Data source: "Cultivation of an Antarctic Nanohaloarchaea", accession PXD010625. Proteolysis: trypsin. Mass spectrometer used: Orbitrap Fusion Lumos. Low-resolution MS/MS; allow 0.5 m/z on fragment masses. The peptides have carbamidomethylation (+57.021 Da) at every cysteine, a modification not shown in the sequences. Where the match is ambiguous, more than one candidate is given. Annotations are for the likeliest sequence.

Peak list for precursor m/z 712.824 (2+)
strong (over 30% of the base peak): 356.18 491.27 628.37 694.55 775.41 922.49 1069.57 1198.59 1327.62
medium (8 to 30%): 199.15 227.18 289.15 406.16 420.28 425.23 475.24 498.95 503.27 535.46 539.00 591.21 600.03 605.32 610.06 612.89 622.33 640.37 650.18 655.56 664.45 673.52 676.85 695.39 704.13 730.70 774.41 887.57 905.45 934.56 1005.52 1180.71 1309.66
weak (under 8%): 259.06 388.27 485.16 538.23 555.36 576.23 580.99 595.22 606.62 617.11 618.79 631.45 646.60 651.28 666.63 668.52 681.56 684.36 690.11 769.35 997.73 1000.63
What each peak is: 289.15 is y3 +GGR; 420.28 is y4 +M; 491.27 is y5 +A; 628.37 is y6 +H; 775.41 is y7 +F; 388.27 is y7++; 922.49 is y8 +F; 1069.57 is y9 +F; 535.46 is y9++; 1198.59 is y10 +E; 600.03 is y10++; 1327.62 is y11 +E; 664.45 is y11++; 227.18 is b2 +PE; 356.18 is b3 +E; 503.27 is b4 +F; 650.18 is b5 +F; 934.56 is b7 +FH; 1005.52 is b8 +A; 905.45 is y8-NH3; 1309.66 is y11-H2O; 655.56 is y11-H2O++; 485.16 is b4-H2O; 199.15 is a2; 475.24 is a4; 622.33 is a5; 769.35 is a6; 704.13 is parent-H2O++; 651.28 is b5 M+1
Top candidate: PEEFFFHAMGGR
Probability: 99%
Elemental formula: C66H89N17O17S | Explained intensity: 72% | Cleavage: one end was not made by the enzyme | Order taken from the database: G10-R12